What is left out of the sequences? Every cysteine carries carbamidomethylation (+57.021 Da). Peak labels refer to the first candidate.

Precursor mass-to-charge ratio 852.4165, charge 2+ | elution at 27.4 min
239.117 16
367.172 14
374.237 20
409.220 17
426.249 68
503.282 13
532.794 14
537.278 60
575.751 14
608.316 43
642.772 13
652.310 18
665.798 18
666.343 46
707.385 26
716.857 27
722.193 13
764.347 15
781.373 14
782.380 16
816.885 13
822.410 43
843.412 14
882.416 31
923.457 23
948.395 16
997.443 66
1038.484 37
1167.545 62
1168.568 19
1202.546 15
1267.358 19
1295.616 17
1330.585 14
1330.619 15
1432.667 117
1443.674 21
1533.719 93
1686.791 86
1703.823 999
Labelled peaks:
367.172 → internal THQ
374.237 → y3
409.220 → b4
503.282 → y4
537.278 → b5
608.316 → b6
665.798 → b12++
666.343 → y5
707.385 → b7
764.347 → y6-NH3
781.373 → y6
822.410 → b8
843.412 → precursor-H2O++
882.416 → y7
923.457 → b9
997.443 → y8
1038.484 → b10
1167.545 → y10
1295.616 → y11
1330.585 → b12
1432.667 → y12
1443.674 → b13
1533.719 → y13
1703.823 → precursor
Leading candidate: AVTHQAVDTDYELNK (99%)
Mass error: +1.3 ppm; Matched intensity: 83%; Cleavages seen: 12 of 14; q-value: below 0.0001; Order not shown by the fragments: A1-V2, N14-K15

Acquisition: The proteins underwent trypsin digestion. Acquired on timsTOF Pro.